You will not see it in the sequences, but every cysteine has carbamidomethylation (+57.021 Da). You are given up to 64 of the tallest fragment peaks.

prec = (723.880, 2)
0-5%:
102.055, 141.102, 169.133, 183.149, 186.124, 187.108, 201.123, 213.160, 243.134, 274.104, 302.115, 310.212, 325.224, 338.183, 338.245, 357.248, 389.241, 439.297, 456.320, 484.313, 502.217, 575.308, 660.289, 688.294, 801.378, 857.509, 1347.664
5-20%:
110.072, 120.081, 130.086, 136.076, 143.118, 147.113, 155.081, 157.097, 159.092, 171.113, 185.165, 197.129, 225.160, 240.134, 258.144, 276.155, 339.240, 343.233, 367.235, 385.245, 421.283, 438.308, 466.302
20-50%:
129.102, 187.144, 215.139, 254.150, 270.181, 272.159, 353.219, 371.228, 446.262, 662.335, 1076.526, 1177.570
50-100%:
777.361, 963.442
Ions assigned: y1 (147.113); y2 (276.155); y3 (389.241); y4 (446.262); y5 (575.308); y6 (662.335); y7 (777.361); y8 (963.442); y9 (1076.526); y10 (1177.570); b2 (157.097); b3 (270.181); b4 (371.228); b5 (484.313); y1-NH3 (130.086); y2-H2O (258.144); b4-H2O (353.219); b5-H2O (466.302); a2 (129.102); a4 (343.233); a5 (456.320); int. GL-CO (143.118); int. GL (171.113); int. LT-CO (187.144); int. LT-H2O (197.129); int. LT (215.139); int. LE (243.134); int. GLT-H2O (254.150); int. GLT (272.159); int. SEG (274.104); int. WD (302.115); int. GLTL (385.245); immonium E (102.055); immonium W (159.092)
Top hit: VGLTLWDSEGLEK
Certainty: very high, 99%
Modified residues: none; Intensity explained: 80%; Backbone bonds with an ion: 11 of 12; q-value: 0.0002; Precursor neutral mass: 1445.745 Da

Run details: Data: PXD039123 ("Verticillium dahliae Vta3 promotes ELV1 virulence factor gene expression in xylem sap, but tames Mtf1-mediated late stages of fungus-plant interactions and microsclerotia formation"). The analysed material came from Verticillium dahliae JR2. The digest was prepared with trypsin. Instrument = Q Exactive HF. Peaks come from MaxQuant's processed lists, in which most multiply charged fragments are given as 1+.